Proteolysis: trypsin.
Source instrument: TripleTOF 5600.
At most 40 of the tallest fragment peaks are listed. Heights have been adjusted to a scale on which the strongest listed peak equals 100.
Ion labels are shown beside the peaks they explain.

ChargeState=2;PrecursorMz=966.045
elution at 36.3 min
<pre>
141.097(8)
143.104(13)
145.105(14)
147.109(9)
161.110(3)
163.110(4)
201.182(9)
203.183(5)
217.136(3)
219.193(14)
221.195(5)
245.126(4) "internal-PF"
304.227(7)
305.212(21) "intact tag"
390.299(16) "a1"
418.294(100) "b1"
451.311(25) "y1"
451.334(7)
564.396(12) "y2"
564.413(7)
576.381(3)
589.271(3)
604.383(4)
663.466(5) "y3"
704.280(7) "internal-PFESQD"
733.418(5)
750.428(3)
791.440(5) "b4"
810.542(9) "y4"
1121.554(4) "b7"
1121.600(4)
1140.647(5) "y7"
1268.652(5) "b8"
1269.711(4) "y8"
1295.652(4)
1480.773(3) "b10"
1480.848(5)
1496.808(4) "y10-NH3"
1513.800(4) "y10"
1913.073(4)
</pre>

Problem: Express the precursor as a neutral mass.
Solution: In daltons, 1930.075, from (m/z − 1.00728) × 2.

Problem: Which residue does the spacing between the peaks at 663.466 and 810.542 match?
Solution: Gap: 147.076 | Match: phenylalanine (F) | Residue mass: 147.068

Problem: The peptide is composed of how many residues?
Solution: Peptide length = 11 residues.

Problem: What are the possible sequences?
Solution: (itraq8)-LPFESQDFVIK(itraq8) (prob. 0.99)

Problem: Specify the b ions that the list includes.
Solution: b1, b4, b7, b8 and b10.